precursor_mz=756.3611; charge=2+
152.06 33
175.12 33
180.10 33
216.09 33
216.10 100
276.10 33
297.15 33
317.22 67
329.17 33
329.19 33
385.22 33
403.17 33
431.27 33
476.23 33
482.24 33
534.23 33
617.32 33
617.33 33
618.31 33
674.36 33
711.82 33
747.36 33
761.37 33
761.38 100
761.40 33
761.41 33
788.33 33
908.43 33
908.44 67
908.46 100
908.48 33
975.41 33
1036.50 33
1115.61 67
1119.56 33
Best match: TNLM(ox)QFSGGENAVK [0.99]
Elemental formula: C63H102N18O23S; Precursor mass error: -0.6 ppm; Matched intensity: 36%; Cleavages seen: 8 of 13; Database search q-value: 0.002; Organism: Chlamydomonas reinhardtii; Observed mass: 1510.708 Da; Stretches of unproven order: T1-N2, L3-M4, G9-E10, A12-K14
Explained peaks: b(2) at 216.10, y(3) at 317.22, y(4) at 431.27, b(4) at 476.23, y(6) at 617.33, y(7) at 674.36, precursor-H2O²⁺ at 747.36, y(8) at 761.38, y(9) at 908.44, y(10) at 1036.50

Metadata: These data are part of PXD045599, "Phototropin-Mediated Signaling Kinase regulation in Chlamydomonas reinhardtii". Species sampled: Chlamydomonas reinhardtii. Cell lysis, methanol-chloroform precipitation, trypsin digestion, C18 cleanup, Fe-IMAC phosphopeptide enrichment, nanoUPLC C18 separation, TripleTOF 5600, label-free. The digestion used trypsin. The mass spectrometer used for acquisition was TripleTOF 5600.